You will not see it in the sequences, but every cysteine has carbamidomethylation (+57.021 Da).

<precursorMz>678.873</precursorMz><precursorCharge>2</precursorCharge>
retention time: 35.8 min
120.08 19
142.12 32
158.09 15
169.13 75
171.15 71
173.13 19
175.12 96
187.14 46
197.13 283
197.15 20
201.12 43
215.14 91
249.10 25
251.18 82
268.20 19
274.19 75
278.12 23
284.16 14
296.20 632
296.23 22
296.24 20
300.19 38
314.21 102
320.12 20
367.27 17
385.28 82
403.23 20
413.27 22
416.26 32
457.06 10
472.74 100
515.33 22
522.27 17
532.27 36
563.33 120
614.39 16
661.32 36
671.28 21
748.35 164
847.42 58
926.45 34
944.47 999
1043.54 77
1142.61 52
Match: LTVVPVSEEEVR
Match probability: 99%
Chemical formula: C59H101N15O21
Calculated mass: 1355.7296 Da
Intensity explained: 73%
Cleavages seen: 10 of 11
Source protein: Phenylethanolamine N-methyltransferase (PNMT, P11086)
Location: 229-240
Organism: Homo sapiens
Residues whose order the peaks leave open: L1-T2
Peak annotations: 158.09 = y1-NH3; 175.12 = y1; 187.14 = a2; 201.12 = internal-TV; 215.14 = b2; 274.19 = y2; 284.16 = internal-PVS; 296.20 = b3-H2O; 314.21 = b3; 385.28 = a4; 403.23 = y3; 413.27 = b4; 472.74 = y8++; 522.27 = y9++; 532.27 = y4; 661.32 = y5; 748.35 = y6; 847.42 = y7; 944.47 = y8; 1043.54 = y9; 1142.61 = y10

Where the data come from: Species: Homo sapiens. Digestion enzyme: trypsin. Method used for fragmentation: HCD.